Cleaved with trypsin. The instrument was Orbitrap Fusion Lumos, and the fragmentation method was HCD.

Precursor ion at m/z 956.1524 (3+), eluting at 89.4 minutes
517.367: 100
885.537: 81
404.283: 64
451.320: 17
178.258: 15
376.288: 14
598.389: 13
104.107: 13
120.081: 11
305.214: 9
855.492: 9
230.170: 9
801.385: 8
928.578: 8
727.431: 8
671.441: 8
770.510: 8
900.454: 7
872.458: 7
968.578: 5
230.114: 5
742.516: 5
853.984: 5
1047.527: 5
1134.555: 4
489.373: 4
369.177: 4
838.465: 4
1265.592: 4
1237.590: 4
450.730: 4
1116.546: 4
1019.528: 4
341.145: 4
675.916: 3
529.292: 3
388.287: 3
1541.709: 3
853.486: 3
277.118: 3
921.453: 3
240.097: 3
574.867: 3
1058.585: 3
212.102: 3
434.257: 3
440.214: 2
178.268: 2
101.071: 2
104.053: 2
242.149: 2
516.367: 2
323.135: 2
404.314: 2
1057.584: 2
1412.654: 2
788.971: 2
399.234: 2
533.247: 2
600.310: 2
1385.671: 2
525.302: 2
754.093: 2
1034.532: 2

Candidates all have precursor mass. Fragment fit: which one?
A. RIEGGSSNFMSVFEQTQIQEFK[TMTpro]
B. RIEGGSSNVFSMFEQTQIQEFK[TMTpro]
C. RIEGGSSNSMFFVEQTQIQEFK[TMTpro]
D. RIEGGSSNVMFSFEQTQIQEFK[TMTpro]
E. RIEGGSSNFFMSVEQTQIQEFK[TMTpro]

(B)
Ion matches (b and y): 11 for A, 15 for B, 10 for C, 13 for D and 10 for E.

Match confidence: 0.99
Fragment matches: 101.07 imm Q, 104.05 imm M, 120.08 imm F, 305.21 tag ion, 399.23 b(3), 450.73 b(9) 2+, 451.32 y(1), 598.39 y(2), 600.31 b(6), 727.43 y(3), 801.39 b(8), 838.47 y(4)-NH3, 855.49 y(4), 872.46 a(9), 900.45 b(9), 968.58 y(5), 1019.53 a(10), 1047.53 b(10), 1116.55 b(11)-H2O, 1134.56 b(11), 1265.59 b(12), 1412.65 b(13), 1541.71 b(14)